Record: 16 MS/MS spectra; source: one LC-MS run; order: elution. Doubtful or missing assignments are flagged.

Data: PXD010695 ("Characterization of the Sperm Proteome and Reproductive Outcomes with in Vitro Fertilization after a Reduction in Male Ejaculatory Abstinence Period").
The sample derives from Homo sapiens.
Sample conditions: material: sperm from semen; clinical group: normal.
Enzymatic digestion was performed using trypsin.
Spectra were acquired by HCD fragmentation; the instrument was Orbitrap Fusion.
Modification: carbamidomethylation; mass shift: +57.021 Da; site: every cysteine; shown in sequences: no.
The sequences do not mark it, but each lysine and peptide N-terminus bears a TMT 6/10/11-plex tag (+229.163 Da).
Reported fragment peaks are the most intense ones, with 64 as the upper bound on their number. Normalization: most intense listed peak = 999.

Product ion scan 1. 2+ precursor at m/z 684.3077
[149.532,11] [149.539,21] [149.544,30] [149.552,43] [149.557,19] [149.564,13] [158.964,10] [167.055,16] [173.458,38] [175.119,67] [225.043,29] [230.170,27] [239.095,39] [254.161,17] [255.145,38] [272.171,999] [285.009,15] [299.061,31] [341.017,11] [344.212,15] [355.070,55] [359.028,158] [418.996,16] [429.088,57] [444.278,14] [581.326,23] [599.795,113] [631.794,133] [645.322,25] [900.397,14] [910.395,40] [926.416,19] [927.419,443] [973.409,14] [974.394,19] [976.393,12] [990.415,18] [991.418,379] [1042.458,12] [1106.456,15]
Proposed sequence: no confident match

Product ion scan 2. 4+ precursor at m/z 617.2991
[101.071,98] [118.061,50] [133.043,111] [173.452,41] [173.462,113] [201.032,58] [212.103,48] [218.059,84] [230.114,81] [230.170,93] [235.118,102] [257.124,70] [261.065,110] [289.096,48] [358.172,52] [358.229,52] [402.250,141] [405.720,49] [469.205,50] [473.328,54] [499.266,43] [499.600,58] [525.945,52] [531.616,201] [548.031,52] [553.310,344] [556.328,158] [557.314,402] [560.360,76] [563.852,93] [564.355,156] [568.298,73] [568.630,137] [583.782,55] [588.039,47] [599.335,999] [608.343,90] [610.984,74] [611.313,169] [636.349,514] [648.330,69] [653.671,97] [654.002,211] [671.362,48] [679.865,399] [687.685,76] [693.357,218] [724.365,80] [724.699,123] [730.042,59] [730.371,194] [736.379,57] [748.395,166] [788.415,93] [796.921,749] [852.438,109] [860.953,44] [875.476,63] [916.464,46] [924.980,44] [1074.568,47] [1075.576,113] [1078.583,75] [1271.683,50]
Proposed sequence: unassigned

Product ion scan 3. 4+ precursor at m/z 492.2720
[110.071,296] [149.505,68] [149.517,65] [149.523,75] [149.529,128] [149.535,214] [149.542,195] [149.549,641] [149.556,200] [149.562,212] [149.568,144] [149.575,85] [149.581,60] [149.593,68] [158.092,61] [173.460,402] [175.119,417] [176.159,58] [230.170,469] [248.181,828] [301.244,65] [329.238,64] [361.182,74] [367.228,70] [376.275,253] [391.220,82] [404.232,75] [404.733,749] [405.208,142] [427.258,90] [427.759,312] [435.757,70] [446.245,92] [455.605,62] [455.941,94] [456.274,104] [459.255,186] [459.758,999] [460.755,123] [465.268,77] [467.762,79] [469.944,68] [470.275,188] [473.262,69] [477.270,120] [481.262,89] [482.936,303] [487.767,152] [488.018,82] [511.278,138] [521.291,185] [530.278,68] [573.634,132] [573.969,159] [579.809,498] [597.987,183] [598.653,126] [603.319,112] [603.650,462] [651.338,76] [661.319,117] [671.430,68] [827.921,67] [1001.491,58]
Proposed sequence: unassigned

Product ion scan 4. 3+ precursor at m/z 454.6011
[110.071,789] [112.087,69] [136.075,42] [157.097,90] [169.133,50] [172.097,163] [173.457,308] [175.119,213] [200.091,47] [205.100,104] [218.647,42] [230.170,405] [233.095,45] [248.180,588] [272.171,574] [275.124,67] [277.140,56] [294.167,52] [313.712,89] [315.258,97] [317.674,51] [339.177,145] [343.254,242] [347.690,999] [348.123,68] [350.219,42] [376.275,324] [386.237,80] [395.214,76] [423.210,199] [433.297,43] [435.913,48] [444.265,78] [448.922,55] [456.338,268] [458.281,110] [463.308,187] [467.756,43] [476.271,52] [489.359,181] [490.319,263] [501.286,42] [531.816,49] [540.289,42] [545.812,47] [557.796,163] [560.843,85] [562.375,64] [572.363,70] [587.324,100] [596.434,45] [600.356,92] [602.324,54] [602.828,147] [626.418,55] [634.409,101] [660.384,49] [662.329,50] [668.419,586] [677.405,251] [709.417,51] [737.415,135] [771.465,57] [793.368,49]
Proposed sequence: ILPDHREPR, 0.60
Interpreted peaks:
[110.071,789](H immonium) [112.087,69](R-NH3 immonium) [136.075,42](n/a) [157.097,90](n/a) [169.133,50](n/a) [172.097,163](n/a) [173.457,308](n/a) [175.119,213](y1) [200.091,47](n/a) [205.100,104](n/a) [218.647,42](n/a) [230.170,405](whole tag) [233.095,45](n/a) [248.180,588](n/a) [272.171,574](y2) [275.124,67](n/a) [277.140,56](n/a) [294.167,52](internal-HR) [313.712,89](n/a) [315.258,97](a1) [317.674,51](n/a) [339.177,145](y5-NH3 2+) [343.254,242](b1) [347.690,999](y5 2+) [348.123,68](n/a) [350.219,42](n/a) [376.275,324](n/a) [386.237,80](n/a) [395.214,76](n/a) [423.210,199](internal-HRE) [433.297,43](n/a) [435.913,48](n/a) [444.265,78](n/a) [448.922,55](precursor-NH3 3+) [456.338,268](b2) [458.281,110](n/a) [463.308,187](n/a) [467.756,43](n/a) [476.271,52](n/a) [489.359,181](n/a) [490.319,263](n/a) [501.286,42](n/a) [531.816,49](n/a) [540.289,42](y4-NH3) [545.812,47](b7 2+) [557.796,163](n/a) [560.843,85](n/a) [562.375,64](n/a) [572.363,70](n/a) [587.324,100](n/a) [596.434,45](n/a) [600.356,92](n/a) [602.324,54](n/a) [602.828,147](n/a) [626.418,55](n/a) [634.409,101](n/a) [660.384,49](n/a) [662.329,50](n/a) [668.419,586](b4) [677.405,251](n/a) [709.417,51](n/a) [737.415,135](n/a) [771.465,57](n/a) [793.368,49](n/a)

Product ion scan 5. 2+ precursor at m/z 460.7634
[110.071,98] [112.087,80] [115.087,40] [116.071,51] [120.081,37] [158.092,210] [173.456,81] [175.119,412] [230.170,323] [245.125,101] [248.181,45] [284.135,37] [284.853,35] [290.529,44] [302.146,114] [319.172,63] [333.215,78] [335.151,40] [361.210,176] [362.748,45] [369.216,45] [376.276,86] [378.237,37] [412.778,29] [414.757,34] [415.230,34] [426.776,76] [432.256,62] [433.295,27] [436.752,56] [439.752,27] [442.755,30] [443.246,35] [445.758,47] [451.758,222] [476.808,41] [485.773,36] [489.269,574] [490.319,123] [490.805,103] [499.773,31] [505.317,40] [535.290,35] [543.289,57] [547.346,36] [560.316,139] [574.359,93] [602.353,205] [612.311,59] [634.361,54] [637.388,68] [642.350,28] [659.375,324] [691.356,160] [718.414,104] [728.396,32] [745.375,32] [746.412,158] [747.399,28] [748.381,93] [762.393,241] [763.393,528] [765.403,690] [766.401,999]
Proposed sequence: unknown

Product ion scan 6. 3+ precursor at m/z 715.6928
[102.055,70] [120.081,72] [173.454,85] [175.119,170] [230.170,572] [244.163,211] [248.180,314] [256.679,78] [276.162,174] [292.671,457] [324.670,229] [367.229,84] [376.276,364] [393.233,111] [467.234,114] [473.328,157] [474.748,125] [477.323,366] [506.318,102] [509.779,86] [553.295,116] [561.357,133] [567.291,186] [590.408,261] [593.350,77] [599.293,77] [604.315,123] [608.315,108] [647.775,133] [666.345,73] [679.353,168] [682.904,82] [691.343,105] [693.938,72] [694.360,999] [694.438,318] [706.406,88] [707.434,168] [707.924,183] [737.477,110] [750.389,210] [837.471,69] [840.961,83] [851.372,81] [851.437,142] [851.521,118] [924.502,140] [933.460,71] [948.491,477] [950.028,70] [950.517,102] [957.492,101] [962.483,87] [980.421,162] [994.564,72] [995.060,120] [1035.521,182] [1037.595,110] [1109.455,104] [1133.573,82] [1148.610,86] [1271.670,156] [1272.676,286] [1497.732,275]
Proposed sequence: SATDSCEENANFITK, 0.99
Interpreted peaks:
[102.055,70](E immonium) [120.081,72](F immonium) [173.454,85](n/a) [175.119,170](n/a) [230.170,572](whole tag) [244.163,211](n/a) [248.180,314](n/a) [256.679,78](n/a) [276.162,174](n/a) [292.671,457](n/a) [324.670,229](n/a) [367.229,84](n/a) [376.276,364](y1) [393.233,111](n/a) [467.234,114](n/a) [473.328,157](n/a) [474.748,125](n/a) [477.323,366](y2) [506.318,102](n/a) [509.779,86](n/a) [553.295,116](n/a) [561.357,133](n/a) [567.291,186](n/a) [590.408,261](y3) [593.350,77](n/a) [599.293,77](n/a) [604.315,123](b4) [608.315,108](n/a) [647.775,133](n/a) [666.345,73](n/a) [679.353,168](n/a) [682.904,82](n/a) [691.343,105](b5) [693.938,72](n/a) [694.360,999](n/a) [694.438,318](n/a) [706.406,88](n/a) [707.434,168](n/a) [707.924,183](n/a) [737.477,110](y4) [750.389,210](n/a) [837.471,69](n/a) [840.961,83](n/a) [851.372,81](b6) [851.437,142](n/a) [851.521,118](y5) [924.502,140](n/a) [933.460,71](n/a) [948.491,477](n/a) [950.028,70](n/a) [950.517,102](n/a) [957.492,101](n/a) [962.483,87](n/a) [980.421,162](b7) [994.564,72](n/a) [995.060,120](n/a) [1035.521,182](n/a) [1037.595,110](n/a) [1109.455,104](b8) [1133.573,82](n/a) [1148.610,86](y8-NH3) [1271.670,156](n/a) [1272.676,286](n/a) [1497.732,275](n/a)

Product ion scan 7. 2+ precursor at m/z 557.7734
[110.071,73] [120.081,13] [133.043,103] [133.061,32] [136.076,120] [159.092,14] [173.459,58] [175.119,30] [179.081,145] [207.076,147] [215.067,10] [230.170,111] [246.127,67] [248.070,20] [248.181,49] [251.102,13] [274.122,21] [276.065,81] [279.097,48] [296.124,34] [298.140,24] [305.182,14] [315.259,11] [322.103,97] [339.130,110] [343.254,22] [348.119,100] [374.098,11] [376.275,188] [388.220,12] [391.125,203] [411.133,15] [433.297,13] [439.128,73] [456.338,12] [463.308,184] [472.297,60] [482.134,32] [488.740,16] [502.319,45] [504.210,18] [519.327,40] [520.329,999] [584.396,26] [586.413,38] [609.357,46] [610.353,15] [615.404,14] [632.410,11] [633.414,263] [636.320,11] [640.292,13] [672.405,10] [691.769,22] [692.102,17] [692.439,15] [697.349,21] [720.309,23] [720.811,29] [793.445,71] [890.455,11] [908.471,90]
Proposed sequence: not identified

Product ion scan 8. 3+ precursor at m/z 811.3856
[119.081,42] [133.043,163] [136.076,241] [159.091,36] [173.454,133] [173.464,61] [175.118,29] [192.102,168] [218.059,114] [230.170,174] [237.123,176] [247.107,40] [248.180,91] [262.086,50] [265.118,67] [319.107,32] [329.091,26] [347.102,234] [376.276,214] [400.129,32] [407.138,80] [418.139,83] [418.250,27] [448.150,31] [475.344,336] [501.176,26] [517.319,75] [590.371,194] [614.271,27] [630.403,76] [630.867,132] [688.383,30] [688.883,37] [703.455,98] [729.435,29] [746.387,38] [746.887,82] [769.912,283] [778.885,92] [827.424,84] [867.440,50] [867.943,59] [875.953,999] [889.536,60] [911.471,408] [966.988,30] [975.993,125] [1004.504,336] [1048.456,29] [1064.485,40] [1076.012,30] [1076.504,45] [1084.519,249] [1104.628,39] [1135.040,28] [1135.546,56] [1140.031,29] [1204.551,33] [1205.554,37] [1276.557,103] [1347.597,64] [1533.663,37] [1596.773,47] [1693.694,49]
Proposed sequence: no peptide assigned

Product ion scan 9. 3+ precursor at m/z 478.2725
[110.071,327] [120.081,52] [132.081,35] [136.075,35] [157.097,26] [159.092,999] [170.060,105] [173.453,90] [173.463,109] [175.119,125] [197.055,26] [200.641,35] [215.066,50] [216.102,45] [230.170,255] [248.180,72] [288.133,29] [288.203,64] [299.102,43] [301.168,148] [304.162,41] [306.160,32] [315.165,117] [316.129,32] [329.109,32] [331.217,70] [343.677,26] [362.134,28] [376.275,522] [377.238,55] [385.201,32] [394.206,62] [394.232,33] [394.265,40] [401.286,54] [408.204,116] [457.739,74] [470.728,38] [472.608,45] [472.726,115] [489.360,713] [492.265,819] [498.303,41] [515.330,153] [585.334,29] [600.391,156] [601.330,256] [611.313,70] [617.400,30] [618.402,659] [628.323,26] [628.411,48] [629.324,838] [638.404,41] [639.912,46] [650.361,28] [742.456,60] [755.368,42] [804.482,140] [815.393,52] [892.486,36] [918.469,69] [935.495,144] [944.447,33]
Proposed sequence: no peptide assigned

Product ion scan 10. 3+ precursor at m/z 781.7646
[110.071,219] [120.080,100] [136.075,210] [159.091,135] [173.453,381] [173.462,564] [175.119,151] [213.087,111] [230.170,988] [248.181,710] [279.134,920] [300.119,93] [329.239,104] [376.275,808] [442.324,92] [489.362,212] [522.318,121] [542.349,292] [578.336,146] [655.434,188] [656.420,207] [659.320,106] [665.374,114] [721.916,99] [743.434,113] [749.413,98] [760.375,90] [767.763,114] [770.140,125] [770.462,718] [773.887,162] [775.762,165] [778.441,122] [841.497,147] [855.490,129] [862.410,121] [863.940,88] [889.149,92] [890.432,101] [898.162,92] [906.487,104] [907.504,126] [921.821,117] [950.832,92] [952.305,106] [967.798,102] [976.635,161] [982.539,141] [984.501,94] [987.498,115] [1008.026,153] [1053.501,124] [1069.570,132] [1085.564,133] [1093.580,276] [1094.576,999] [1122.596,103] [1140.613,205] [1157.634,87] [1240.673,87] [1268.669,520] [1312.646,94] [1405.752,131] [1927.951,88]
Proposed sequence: unassigned

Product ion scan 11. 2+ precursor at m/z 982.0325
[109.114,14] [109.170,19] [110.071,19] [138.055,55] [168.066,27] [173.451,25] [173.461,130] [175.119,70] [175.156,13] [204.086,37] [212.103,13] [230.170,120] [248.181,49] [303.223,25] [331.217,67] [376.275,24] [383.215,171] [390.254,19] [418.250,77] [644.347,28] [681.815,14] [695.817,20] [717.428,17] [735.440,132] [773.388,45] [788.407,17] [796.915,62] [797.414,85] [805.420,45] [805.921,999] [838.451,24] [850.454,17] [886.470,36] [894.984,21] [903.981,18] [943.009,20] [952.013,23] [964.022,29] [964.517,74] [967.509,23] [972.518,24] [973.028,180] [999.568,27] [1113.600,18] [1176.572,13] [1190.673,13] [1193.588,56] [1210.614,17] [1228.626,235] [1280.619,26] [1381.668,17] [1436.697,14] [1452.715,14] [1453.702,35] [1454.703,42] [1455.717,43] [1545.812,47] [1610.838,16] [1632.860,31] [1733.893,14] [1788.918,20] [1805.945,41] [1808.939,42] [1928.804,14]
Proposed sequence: no confident match

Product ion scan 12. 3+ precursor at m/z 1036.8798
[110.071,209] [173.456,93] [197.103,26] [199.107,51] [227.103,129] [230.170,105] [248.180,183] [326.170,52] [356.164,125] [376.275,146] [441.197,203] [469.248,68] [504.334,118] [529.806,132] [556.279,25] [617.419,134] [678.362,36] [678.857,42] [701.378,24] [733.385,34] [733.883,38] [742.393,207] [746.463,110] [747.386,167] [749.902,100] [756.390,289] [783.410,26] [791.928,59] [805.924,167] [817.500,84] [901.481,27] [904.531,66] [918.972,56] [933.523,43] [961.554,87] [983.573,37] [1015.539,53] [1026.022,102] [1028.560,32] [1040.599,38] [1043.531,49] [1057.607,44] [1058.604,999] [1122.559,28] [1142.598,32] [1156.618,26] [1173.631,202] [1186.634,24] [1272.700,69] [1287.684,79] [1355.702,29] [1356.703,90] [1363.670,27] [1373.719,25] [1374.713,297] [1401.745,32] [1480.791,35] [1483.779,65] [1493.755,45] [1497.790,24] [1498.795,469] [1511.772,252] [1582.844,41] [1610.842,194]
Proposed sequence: unknown

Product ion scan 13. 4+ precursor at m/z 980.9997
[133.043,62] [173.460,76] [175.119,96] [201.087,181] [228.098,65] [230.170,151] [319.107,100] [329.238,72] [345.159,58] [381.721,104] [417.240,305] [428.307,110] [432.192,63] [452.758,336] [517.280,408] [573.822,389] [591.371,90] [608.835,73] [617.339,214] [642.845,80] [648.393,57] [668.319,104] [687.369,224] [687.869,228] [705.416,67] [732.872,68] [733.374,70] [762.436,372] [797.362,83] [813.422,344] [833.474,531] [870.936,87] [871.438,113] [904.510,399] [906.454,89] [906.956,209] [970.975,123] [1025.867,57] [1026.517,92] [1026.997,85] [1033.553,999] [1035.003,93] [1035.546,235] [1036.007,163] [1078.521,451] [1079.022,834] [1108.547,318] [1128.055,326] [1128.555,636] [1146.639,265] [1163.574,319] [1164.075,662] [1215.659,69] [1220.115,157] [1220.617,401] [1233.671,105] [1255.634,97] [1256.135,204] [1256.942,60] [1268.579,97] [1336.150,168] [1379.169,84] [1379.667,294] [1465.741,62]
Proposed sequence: no confident match

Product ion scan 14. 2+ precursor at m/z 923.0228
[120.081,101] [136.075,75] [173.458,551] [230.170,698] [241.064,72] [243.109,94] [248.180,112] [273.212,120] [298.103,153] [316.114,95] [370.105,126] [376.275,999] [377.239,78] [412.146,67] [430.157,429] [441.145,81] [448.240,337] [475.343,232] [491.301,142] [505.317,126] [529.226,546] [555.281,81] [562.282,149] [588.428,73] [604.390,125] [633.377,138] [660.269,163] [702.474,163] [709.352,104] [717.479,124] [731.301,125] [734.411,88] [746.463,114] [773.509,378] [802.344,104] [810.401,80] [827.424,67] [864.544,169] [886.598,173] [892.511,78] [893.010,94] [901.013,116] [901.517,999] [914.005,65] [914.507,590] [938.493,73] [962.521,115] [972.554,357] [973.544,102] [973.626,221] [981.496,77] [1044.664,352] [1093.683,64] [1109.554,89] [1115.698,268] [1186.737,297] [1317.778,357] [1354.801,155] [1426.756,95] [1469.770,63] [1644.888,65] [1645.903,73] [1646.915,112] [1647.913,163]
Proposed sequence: no reliable match

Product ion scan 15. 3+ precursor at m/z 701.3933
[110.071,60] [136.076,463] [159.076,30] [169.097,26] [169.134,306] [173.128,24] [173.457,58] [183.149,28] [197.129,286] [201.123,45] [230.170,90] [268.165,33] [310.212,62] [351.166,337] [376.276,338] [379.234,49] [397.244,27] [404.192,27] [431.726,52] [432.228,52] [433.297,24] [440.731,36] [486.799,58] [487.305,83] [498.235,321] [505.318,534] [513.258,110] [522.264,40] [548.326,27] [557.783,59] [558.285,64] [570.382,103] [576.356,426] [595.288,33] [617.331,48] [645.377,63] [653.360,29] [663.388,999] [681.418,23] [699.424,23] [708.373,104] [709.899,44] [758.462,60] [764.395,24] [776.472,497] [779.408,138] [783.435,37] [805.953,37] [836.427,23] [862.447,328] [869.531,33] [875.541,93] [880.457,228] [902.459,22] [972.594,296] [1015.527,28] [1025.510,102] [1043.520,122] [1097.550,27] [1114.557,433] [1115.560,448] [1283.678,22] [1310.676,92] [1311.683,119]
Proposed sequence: no reliable match

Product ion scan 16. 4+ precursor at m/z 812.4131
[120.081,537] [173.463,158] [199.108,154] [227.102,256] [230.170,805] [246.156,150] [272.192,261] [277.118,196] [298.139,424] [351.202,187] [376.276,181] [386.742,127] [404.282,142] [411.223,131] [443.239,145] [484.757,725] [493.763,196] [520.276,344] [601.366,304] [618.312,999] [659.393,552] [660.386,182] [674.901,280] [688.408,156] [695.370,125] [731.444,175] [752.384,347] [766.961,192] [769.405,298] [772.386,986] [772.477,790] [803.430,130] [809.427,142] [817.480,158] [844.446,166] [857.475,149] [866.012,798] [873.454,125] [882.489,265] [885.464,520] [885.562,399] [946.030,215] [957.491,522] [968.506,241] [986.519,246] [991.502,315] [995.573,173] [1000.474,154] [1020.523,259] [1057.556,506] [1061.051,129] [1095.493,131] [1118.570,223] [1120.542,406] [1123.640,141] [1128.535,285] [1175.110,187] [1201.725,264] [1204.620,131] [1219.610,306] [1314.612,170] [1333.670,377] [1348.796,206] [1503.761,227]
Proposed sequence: no confident match